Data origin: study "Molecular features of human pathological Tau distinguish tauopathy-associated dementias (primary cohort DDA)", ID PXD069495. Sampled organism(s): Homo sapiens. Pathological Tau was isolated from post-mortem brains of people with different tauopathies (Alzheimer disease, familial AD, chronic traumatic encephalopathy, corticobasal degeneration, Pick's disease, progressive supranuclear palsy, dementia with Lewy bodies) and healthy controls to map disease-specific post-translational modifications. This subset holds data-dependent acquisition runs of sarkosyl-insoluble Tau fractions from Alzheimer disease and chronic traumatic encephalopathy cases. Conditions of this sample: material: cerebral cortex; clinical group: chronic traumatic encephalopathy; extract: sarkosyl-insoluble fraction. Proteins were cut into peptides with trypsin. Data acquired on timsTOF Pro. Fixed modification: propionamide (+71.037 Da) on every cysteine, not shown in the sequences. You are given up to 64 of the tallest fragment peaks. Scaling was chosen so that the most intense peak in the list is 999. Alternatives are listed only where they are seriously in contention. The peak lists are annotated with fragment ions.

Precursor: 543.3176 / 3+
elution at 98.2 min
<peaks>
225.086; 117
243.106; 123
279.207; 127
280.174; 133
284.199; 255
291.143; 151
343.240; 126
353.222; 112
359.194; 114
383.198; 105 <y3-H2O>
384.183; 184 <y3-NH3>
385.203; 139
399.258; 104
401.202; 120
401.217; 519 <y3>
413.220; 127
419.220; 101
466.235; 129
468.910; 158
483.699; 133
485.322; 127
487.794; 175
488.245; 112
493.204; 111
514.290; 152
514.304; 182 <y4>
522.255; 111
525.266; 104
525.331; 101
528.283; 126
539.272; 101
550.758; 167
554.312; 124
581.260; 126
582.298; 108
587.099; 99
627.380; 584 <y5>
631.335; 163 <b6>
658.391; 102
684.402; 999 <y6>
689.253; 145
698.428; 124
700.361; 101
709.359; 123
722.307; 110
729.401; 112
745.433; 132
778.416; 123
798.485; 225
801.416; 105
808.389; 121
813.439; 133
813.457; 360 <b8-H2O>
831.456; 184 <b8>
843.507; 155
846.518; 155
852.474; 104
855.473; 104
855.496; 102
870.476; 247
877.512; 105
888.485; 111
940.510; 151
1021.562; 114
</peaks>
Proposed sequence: LPVFSSLSLGLLPER
P(correct): 0.90
Molecular formula: C76H126N18O21
Monoisotopic mass: 1626.9345 Da
Mass error: -2.2 ppm
Bond coverage: 6 of 14
From protein: Protein FAM171A1 (FAM171A1, Q5VUB5)
Position in protein: 107-121
Organism: Homo sapiens
Precursor neutral mass: 1626.931 Da